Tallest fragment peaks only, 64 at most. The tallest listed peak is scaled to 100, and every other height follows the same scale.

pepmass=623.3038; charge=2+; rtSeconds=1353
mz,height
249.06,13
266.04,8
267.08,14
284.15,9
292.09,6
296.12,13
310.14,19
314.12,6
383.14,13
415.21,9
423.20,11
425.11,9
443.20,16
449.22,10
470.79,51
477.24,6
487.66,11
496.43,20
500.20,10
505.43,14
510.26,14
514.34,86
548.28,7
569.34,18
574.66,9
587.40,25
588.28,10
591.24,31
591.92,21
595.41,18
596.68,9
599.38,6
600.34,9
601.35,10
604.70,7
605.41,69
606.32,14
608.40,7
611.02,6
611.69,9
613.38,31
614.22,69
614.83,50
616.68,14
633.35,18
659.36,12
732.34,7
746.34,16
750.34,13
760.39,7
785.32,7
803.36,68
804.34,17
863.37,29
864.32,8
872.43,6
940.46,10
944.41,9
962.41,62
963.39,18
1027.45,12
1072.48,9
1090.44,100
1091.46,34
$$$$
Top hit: AFSHGSYLVQH, 0.99
PTMs: none; Calculated mass: 1244.5938 Da; Error: -0.6 ppm; Matched intensity: 57%; Bonds covered: 9 of 10; Neutral mass: 1244.593 Da; Cleavage: one end was not made by the enzyme; Residues the ladder does not order: A1-F2
Marked peaks: 266.04 [y2-H2O], 267.08 [y2-NH3], 284.15 [y2], 383.14 [y3], 415.21 [a4], 425.11 [b4-H2O], 443.20 [b4], 470.79 [y8++], 500.20 [b5], 514.34 [y9++], 614.22 [precursor-H2O++], 659.36 [y5], 732.34 [b7-H2O], 746.34 [y6], 750.34 [b7], 785.32 [y7-H2O], 803.36 [y7], 804.34 [y7 isotope], 863.37 [b8], 864.32 [b8 isotope], 940.46 [y8], 944.41 [b9-H2O], 962.41 [b9], 963.39 [b9 isotope], 1027.45 [y9], 1072.48 [b10-H2O], 1090.44 [b10], 1091.46 [b10 isotope]

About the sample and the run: Sample conditions: run type: standard; material: synthetic tryptic peptide pool. Acquired on Orbitrap Fusion ETD with CID. Fragment tolerance: 0.5 m/z. Material: synthetic peptides.